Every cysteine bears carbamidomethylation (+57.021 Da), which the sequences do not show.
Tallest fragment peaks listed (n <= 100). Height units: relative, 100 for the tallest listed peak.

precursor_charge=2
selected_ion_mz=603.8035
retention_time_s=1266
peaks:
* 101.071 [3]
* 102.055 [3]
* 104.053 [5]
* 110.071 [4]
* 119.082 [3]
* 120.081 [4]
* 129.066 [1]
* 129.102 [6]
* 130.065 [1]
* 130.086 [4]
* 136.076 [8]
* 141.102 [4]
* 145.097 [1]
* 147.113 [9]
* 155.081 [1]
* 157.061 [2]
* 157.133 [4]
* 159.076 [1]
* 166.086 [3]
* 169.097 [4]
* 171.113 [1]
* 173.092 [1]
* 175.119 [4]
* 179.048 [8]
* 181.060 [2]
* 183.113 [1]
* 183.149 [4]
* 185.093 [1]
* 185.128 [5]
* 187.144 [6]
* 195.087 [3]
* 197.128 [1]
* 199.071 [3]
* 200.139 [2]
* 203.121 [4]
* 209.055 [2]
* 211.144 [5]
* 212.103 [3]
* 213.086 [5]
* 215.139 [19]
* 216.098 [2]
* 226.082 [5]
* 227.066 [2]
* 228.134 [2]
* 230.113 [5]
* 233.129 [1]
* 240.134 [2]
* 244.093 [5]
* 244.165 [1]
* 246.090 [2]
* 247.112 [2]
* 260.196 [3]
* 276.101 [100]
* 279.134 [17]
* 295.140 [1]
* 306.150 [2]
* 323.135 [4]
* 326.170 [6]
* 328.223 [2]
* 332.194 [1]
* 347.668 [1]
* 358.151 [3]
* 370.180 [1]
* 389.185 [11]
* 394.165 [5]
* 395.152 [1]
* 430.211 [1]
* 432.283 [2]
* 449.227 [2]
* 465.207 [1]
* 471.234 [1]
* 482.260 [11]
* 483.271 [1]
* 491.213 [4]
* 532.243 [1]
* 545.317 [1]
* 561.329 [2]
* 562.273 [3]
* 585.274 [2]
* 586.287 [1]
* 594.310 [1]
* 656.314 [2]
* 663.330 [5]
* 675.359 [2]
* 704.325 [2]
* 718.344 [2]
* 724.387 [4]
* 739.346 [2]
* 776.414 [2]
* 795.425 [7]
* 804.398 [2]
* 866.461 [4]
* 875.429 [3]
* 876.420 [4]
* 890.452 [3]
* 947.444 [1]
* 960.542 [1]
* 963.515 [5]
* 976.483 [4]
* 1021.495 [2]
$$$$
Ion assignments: 482.260 y(9)^2, 147.113 y(1), 136.076 Y immonium, 795.425 y(7), 129.102 y(1)-H2O, 226.082 b(2)-H2O, 963.515 y(9), 244.093 b(2), 724.387 y(6), 323.135 b(3)-H2O, 130.086 y(1)-NH3, 866.461 y(8), 102.055 a(1), 260.196 y(2), 561.329 y(5), 240.134 internal PAA, 216.098 a(2), 432.283 y(4), 227.066 b(2)-NH3, 465.207 b(5)-H2O, 395.152 b(4)-NH3, 532.243 internal PAAYE
Top candidate: ENPAAYETAIK - very strong, 99%
Calculated mass: 1205.5928 Da
Intensity explained: 22%
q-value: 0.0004
Order not shown by the fragments: E1-N2, T8-A9
Probable second peptide in the scan: LAMNITTEQGK [z=2] - 185.128 b(2), 332.194 y(3), 430.211 b(4), 663.330 y(6), 776.414 y(7), 890.452 y(8), 1021.495 y(9)

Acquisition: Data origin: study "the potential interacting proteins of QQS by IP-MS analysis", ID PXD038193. Species: Arabidopsis thaliana. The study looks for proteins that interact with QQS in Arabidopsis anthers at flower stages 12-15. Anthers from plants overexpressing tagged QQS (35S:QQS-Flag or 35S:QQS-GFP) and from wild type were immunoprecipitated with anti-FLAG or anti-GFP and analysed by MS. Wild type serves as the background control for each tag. Sample details: material: anthers; time: flower stage 12-15; genotype: wild type; extract: anti-FLAG immunoprecipitation. Proteins were proteolysed with trypsin. The instrument in this experiment was LTQ; ions were fragmented by HCD.